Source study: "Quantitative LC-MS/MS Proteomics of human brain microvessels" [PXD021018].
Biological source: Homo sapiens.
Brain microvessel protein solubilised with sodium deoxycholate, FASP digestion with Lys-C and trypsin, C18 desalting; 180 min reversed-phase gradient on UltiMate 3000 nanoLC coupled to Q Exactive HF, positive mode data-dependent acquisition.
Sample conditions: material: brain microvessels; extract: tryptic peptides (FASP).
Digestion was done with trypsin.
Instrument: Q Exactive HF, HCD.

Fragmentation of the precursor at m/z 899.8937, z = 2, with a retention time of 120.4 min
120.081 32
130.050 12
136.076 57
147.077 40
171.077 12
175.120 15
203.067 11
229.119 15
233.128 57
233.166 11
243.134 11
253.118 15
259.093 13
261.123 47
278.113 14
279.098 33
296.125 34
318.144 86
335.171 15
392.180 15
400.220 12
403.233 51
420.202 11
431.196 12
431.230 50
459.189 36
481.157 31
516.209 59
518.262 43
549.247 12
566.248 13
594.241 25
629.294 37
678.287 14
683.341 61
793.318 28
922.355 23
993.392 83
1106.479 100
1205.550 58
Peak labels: 175.120 [y1 +R]; 420.202 [y3 +MN]; 549.247 [y4 +E]; 678.287 [y5 +E]; 793.318 [y6 +D]; 922.355 [y7 +E]; 993.392 [y8 +A]; 1106.479 [y9 +L]; 1205.550 [y10 +V]; 203.067 [b2 +SD]; 481.157 [b4 +YD]; 594.241 [b5 +L]; 566.248 [a5]; 392.180 [internal-YDL]; 136.076 [Y immonium]
Candidates, best first:
#1 SDYDLVLAEDEEMNR (prob. 99%)
Monoisotopic mass: 1797.7727 Da
Precursor error: +0.1 ppm
Share of listed intensity explained: 38%
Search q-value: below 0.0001
Precursor neutral mass: 1797.773 Da
Specificity: one end was not made by the enzyme